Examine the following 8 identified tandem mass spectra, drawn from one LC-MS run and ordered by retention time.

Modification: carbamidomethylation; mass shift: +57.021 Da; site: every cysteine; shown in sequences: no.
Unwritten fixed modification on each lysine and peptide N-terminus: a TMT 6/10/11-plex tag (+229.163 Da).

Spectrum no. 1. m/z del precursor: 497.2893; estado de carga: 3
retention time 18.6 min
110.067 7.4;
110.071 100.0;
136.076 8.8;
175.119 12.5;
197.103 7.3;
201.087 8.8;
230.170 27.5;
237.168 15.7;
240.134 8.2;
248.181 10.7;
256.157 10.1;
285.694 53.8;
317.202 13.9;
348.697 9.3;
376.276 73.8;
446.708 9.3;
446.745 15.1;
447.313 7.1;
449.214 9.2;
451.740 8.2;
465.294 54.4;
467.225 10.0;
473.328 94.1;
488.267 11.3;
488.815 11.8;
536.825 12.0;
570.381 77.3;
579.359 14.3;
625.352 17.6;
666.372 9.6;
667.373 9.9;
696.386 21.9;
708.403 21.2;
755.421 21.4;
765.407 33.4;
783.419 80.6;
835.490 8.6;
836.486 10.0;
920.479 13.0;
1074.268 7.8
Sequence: SPPNASHPPK (high, 99%)
Mods: only the fixed ones
Precursor error: +0.4 ppm
Backbone bonds with an ion: 7 of 9
Precursor neutral mass: 1488.846 Da
Identified fragments:
110.067 7.4 (?);
110.071 100.0 (imm H);
136.076 8.8 (?);
175.119 12.5 (?);
197.103 7.3 (?);
201.087 8.8 (?);
230.170 27.5 (tag ion);
237.168 15.7 (y2++);
240.134 8.2 (?);
248.181 10.7 (?);
256.157 10.1 (?);
285.694 53.8 (y3++);
317.202 13.9 (b1);
348.697 9.3 (?);
376.276 73.8 (y1);
446.708 9.3 (?);
446.745 15.1 (?);
447.313 7.1 (?);
449.214 9.2 (?);
451.740 8.2 (b7-H2O++);
465.294 54.4 (?);
467.225 10.0 (int(PPNAS));
473.328 94.1 (y2);
488.267 11.3 (?);
488.815 11.8 (?);
536.825 12.0 (?);
570.381 77.3 (y3);
579.359 14.3 (?);
625.352 17.6 (b4);
666.372 9.6 (?);
667.373 9.9 (?);
696.386 21.9 (b5);
708.403 21.2 (?);
755.421 21.4 (a6);
765.407 33.4 (b6-H2O);
783.419 80.6 (b6);
835.490 8.6 (?);
836.486 10.0 (?);
920.479 13.0 (b7);
1074.268 7.8 (?)

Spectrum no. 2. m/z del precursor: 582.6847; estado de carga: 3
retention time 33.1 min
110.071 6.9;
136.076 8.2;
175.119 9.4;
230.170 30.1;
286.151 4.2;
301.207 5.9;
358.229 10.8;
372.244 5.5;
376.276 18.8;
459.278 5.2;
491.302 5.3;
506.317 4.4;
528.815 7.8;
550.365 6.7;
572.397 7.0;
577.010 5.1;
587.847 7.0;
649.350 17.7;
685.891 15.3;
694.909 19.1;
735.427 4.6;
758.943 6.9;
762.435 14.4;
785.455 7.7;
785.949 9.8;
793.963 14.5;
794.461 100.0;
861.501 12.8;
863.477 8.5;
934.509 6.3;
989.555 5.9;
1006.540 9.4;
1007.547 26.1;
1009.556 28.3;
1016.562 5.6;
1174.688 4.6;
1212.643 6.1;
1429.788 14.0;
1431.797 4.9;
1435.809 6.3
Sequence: QTLYYKDK (high, 99%)
Mods: only the fixed ones
Precursor error: -0.5 ppm
Backbone bonds with an ion: 6 of 7
Precursor neutral mass: 1745.032 Da
Identified fragments:
110.071 6.9 (?);
136.076 8.2 (imm Y);
175.119 9.4 (?);
230.170 30.1 (tag ion);
286.151 4.2 (?);
301.207 5.9 (?);
358.229 10.8 (b1);
372.244 5.5 (?);
376.276 18.8 (y1);
459.278 5.2 (b2);
491.302 5.3 (y2);
506.317 4.4 (y4++);
528.815 7.8 (?);
550.365 6.7 (?);
572.397 7.0 (?);
577.010 5.1 (prec-NH3+++);
587.847 7.0 (y5++);
649.350 17.7 (?);
685.891 15.3 (b7++);
694.909 19.1 (y7++);
735.427 4.6 (b4);
758.943 6.9 (?);
762.435 14.4 (?);
785.455 7.7 (?);
785.949 9.8 (?);
793.963 14.5 (?);
794.461 100.0 (?);
861.501 12.8 (?);
863.477 8.5 (?);
934.509 6.3 (?);
989.555 5.9 (?);
1006.540 9.4 (?);
1007.547 26.1 (?);
1009.556 28.3 (?);
1016.562 5.6 (?);
1174.688 4.6 (y5);
1212.643 6.1 (?);
1429.788 14.0 (?);
1431.797 4.9 (?);
1435.809 6.3 (?)

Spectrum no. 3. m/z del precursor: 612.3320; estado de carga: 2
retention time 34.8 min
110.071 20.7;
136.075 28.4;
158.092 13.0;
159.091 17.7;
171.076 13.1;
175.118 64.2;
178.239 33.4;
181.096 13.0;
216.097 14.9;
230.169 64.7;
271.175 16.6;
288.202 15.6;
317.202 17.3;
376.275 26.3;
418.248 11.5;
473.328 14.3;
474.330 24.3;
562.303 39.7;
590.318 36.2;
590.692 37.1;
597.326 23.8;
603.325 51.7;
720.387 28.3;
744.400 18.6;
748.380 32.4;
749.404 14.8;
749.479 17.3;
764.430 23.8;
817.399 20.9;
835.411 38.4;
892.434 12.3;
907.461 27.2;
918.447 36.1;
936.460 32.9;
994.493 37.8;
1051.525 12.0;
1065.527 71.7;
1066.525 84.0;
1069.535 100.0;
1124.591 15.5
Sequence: STGSWSTLR (high, 99%)
Mods: only the fixed ones
Precursor error: -1.2 ppm
Backbone bonds with an ion: 7 of 8
Precursor neutral mass: 1222.649 Da
Identified fragments:
110.071 20.7 (?);
136.075 28.4 (?);
158.092 13.0 (y1-NH3);
159.091 17.7 (imm W);
171.076 13.1 (?);
175.118 64.2 (y1);
178.239 33.4 (?);
181.096 13.0 (?);
216.097 14.9 (?);
230.169 64.7 (tag ion);
271.175 16.6 (y2-NH3);
288.202 15.6 (y2);
317.202 17.3 (b1);
376.275 26.3 (?);
418.248 11.5 (b2);
473.328 14.3 (?);
474.330 24.3 (?);
562.303 39.7 (b4);
590.318 36.2 (?);
590.692 37.1 (?);
597.326 23.8 (?);
603.325 51.7 (prec-H2O++);
720.387 28.3 (a5);
744.400 18.6 (?);
748.380 32.4 (b5);
749.404 14.8 (?);
749.479 17.3 (?);
764.430 23.8 (?);
817.399 20.9 (b6-H2O);
835.411 38.4 (b6);
892.434 12.3 (?);
907.461 27.2 (y8);
918.447 36.1 (b7-H2O);
936.460 32.9 (b7);
994.493 37.8 (?);
1051.525 12.0 (?);
1065.527 71.7 (?);
1066.525 84.0 (?);
1069.535 100.0 (?);
1124.591 15.5 (?)

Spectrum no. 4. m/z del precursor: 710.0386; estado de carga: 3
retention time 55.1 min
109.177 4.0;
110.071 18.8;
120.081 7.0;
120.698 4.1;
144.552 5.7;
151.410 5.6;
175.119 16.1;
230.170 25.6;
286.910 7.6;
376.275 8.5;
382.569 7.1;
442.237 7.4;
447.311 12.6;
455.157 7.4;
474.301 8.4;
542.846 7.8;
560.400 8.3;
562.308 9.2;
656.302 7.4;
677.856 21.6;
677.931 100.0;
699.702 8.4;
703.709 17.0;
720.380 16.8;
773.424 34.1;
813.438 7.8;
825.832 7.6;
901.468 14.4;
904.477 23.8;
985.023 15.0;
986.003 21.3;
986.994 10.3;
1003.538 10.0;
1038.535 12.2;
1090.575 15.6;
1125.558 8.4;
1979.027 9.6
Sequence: SSQIGAMVSHQSSVIPDR (fairly high, 90%)
Mods: only the fixed ones
Precursor error: -0.3 ppm
Backbone bonds with an ion: 6 of 17
Precursor neutral mass: 2127.094 Da
Identified fragments:
109.177 4.0 (?);
110.071 18.8 (imm H);
120.081 7.0 (?);
120.698 4.1 (?);
144.552 5.7 (?);
151.410 5.6 (?);
175.119 16.1 (y1);
230.170 25.6 (tag ion);
286.910 7.6 (?);
376.275 8.5 (?);
382.569 7.1 (?);
442.237 7.4 (y8-H2O++);
447.311 12.6 (?);
455.157 7.4 (?);
474.301 8.4 (?);
542.846 7.8 (?);
560.400 8.3 (?);
562.308 9.2 (?);
656.302 7.4 (?);
677.856 21.6 (?);
677.931 100.0 (?);
699.702 8.4 (?);
703.709 17.0 (?);
720.380 16.8 (?);
773.424 34.1 (b6);
813.438 7.8 (?);
825.832 7.6 (?);
901.468 14.4 (y8);
904.477 23.8 (b7);
985.023 15.0 (?);
986.003 21.3 (?);
986.994 10.3 (?);
1003.538 10.0 (b8);
1038.535 12.2 (y9);
1090.575 15.6 (b9);
1125.558 8.4 (y10);
1979.027 9.6 (?)

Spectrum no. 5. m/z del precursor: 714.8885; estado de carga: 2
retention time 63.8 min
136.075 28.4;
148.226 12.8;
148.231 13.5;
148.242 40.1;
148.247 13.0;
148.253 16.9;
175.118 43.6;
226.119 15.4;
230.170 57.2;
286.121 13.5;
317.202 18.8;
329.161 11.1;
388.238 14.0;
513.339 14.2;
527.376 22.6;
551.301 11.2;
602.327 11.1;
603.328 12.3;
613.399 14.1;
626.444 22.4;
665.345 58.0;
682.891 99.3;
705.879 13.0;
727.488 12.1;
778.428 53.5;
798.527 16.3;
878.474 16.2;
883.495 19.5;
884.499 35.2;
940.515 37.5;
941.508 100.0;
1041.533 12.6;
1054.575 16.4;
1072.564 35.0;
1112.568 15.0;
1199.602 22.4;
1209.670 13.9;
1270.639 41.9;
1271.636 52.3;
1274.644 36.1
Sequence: SAYNIYIAER (high, 99%)
Mods: only the fixed ones
Precursor error: +0.9 ppm
Backbone bonds with an ion: 7 of 9
Precursor neutral mass: 1427.762 Da
Identified fragments:
136.075 28.4 (imm Y);
148.226 12.8 (?);
148.231 13.5 (?);
148.242 40.1 (?);
148.247 13.0 (?);
148.253 16.9 (?);
175.118 43.6 (y1);
226.119 15.4 (?);
230.170 57.2 (tag ion);
286.121 13.5 (?);
317.202 18.8 (b1);
329.161 11.1 (?);
388.238 14.0 (b2);
513.339 14.2 (?);
527.376 22.6 (?);
551.301 11.2 (b3);
602.327 11.1 (?);
603.328 12.3 (?);
613.399 14.1 (?);
626.444 22.4 (?);
665.345 58.0 (b4);
682.891 99.3 (?);
705.879 13.0 (prec-H2O++);
727.488 12.1 (?);
778.428 53.5 (b5);
798.527 16.3 (?);
878.474 16.2 (y7);
883.495 19.5 (?);
884.499 35.2 (?);
940.515 37.5 (?);
941.508 100.0 (?);
1041.533 12.6 (y8);
1054.575 16.4 (b7);
1072.564 35.0 (?);
1112.568 15.0 (y9);
1199.602 22.4 (?);
1209.670 13.9 (?);
1270.639 41.9 (?);
1271.636 52.3 (?);
1274.644 36.1 (?)
Likely also present: ALLVTASQCQQPAGNK/3 at m/z 715.40, with b3 527.376, b4 626.444, b5 727.488, b6 798.527

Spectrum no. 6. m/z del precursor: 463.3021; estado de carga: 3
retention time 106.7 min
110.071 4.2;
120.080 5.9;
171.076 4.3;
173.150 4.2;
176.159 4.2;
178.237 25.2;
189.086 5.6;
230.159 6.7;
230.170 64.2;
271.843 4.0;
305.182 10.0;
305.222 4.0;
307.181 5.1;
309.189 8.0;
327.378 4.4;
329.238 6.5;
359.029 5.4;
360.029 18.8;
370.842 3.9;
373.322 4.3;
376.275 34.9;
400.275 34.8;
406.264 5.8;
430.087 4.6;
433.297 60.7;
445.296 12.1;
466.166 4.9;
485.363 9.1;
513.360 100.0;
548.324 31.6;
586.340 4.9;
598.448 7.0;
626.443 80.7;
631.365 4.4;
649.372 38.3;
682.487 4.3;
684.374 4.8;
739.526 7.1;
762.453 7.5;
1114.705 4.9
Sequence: VAIIITDGK (high, 99%)
Mods: only the fixed ones
Precursor error: -0.5 ppm
Backbone bonds with an ion: 8 of 8
Precursor neutral mass: 1386.884 Da
Identified fragments:
110.071 4.2 (?);
120.080 5.9 (?);
171.076 4.3 (?);
173.150 4.2 (?);
176.159 4.2 (?);
178.237 25.2 (?);
189.086 5.6 (?);
230.159 6.7 (?);
230.170 64.2 (tag ion);
271.843 4.0 (?);
305.182 10.0 (?);
305.222 4.0 (?);
307.181 5.1 (?);
309.189 8.0 (?);
327.378 4.4 (?);
329.238 6.5 (b1);
359.029 5.4 (?);
360.029 18.8 (?);
370.842 3.9 (?);
373.322 4.3 (?);
376.275 34.9 (y1);
400.275 34.8 (b2);
406.264 5.8 (?);
430.087 4.6 (?);
433.297 60.7 (y2);
445.296 12.1 (?);
466.166 4.9 (?);
485.363 9.1 (a3);
513.360 100.0 (b3);
548.324 31.6 (y3);
586.340 4.9 (?);
598.448 7.0 (a4);
626.443 80.7 (b4);
631.365 4.4 (y4-H2O);
649.372 38.3 (y4);
682.487 4.3 (?);
684.374 4.8 (?);
739.526 7.1 (b5);
762.453 7.5 (y5);
1114.705 4.9 (?)

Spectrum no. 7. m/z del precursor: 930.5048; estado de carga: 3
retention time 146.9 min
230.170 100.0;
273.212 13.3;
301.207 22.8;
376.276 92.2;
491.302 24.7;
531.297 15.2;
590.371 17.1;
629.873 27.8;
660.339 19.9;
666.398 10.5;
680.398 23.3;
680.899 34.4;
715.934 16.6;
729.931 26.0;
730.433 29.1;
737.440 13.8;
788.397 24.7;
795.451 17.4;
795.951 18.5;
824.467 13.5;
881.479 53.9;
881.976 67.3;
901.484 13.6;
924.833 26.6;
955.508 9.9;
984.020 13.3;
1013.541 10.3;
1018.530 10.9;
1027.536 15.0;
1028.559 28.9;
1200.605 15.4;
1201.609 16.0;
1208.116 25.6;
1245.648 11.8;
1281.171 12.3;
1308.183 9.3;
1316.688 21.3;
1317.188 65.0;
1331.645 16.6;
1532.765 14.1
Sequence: ATEEQLKTVMGDFGSFVDK (high, 99%)
Mods: only the fixed ones
Precursor error: +0.0 ppm
Backbone bonds with an ion: 15 of 18
Precursor neutral mass: 2788.493 Da
Identified fragments:
230.170 100.0 (tag ion);
273.212 13.3 (a1);
301.207 22.8 (b1);
376.276 92.2 (y1);
491.302 24.7 (y2);
531.297 15.2 (b3);
590.371 17.1 (y3);
629.873 27.8 (b7++);
660.339 19.9 (b4);
666.398 10.5 (?);
680.398 23.3 (b8++);
680.899 34.4 (b8++ iso1);
715.934 16.6 (?);
729.931 26.0 (b9++);
730.433 29.1 (b9++ iso1);
737.440 13.8 (y4);
788.397 24.7 (b5);
795.451 17.4 (b10++);
795.951 18.5 (b10++ iso1);
824.467 13.5 (y5);
881.479 53.9 (?);
881.976 67.3 (?);
901.484 13.6 (b6);
924.833 26.6 (prec-NH3+++);
955.508 9.9 (?);
984.020 13.3 (?);
1013.541 10.3 (?);
1018.530 10.9 (b15-NH3++);
1027.536 15.0 (?);
1028.559 28.9 (y7);
1200.605 15.4 (y9);
1201.609 16.0 (y9 iso1);
1208.116 25.6 (?);
1245.648 11.8 (?);
1281.171 12.3 (?);
1308.183 9.3 (?);
1316.688 21.3 (?);
1317.188 65.0 (?);
1331.645 16.6 (y10);
1532.765 14.1 (?)

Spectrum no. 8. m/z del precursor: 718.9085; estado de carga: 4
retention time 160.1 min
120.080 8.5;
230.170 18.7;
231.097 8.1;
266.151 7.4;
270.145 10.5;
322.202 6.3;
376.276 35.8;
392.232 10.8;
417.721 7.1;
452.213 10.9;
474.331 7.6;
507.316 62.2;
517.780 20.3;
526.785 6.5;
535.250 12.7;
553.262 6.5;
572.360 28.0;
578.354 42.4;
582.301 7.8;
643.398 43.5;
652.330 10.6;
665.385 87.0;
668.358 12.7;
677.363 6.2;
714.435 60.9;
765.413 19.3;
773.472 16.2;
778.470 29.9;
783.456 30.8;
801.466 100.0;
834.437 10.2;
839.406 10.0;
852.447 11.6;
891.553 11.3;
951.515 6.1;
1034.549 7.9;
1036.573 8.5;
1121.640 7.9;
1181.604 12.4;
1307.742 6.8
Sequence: LGTAAASPPAGETVISVTELISAMK (high, 99%)
Mods: only the fixed ones
Precursor error: +0.6 ppm
Backbone bonds with an ion: 12 of 24
Precursor neutral mass: 2871.605 Da
Identified fragments:
120.080 8.5 (?);
230.170 18.7 (tag ion);
231.097 8.1 (int(ET));
266.151 7.4 (int(PPA));
270.145 10.5 (?);
322.202 6.3 (?);
376.276 35.8 (y1);
392.232 10.8 (?);
417.721 7.1 (?);
452.213 10.9 (int(PPAGE));
474.331 7.6 (?);
507.316 62.2 (y2);
517.780 20.3 (?);
526.785 6.5 (?);
535.250 12.7 (?);
553.262 6.5 (int(PPAGET));
572.360 28.0 (b4);
578.354 42.4 (y3);
582.301 7.8 (?);
643.398 43.5 (b5);
652.330 10.6 (?);
665.385 87.0 (y4);
668.358 12.7 (?);
677.363 6.2 (?);
714.435 60.9 (b6);
765.413 19.3 (?);
773.472 16.2 (a7);
778.470 29.9 (y5);
783.456 30.8 (b7-H2O);
801.466 100.0 (b7);
834.437 10.2 (?);
839.406 10.0 (?);
852.447 11.6 (?);
891.553 11.3 (y6);
951.515 6.1 (?);
1034.549 7.9 (?);
1036.573 8.5 (y18++);
1121.640 7.9 (y8);
1181.604 12.4 (?);
1307.742 6.8 (y10)

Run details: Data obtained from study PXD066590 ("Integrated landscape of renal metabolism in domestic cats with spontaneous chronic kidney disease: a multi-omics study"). The sample was taken from Felis catus. Conditions of this sample: material: kidney medulla. Enzyme: trypsin. Recorded on Orbitrap Fusion Lumos.